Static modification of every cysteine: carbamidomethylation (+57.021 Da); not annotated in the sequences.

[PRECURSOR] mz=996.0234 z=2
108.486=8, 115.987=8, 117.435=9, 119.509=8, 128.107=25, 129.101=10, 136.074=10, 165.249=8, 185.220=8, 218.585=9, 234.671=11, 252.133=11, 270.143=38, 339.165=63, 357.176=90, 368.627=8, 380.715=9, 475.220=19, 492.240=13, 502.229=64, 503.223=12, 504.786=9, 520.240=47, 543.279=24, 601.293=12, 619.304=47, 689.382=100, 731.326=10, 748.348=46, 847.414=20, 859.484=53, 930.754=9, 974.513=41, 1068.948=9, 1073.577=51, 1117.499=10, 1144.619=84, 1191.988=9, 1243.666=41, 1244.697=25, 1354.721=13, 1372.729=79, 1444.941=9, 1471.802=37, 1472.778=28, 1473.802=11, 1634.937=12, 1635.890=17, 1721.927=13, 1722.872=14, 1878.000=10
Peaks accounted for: 689.382 y6; 859.484 y8; 974.513 y9; 1073.577 y10; 1144.619 y11; 1243.666 y12; 1372.729 y13; 1471.802 y14; 270.143 b2; 357.176 b3; 520.240 b4; 619.304 b5; 748.348 b6; 847.414 b7; 129.101 y1-H2O; 1354.721 y13-H2O; 252.133 b2-H2O; 339.165 b3-H2O; 502.229 b4-H2O; 503.223 b4-NH3; 601.293 b5-H2O; 731.326 b6-NH3; 128.107 a1; 543.279 internal-PSETK; 136.074 imm(Y)
Leading candidate: [+42.0106]-INSYVEVAVDGLPSETKK
How sure: 99%
Competing matches: none found
Formula: C88H143N21O31
Calculated mass: 1990.0259 Da
Mass error: +3.2 ppm
Intensity explained: 77%
Source protein: NEDD4-like E3 ubiquitin-protein ligase WWP2 (WWP2, O00308)
Observed mass: 1990.032 Da
Residues whose order the peaks leave open: I1-N2, G11-L12, P13-K18

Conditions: Biological source: Homo sapiens. The protease used was trypsin. Method used for fragmentation: HCD.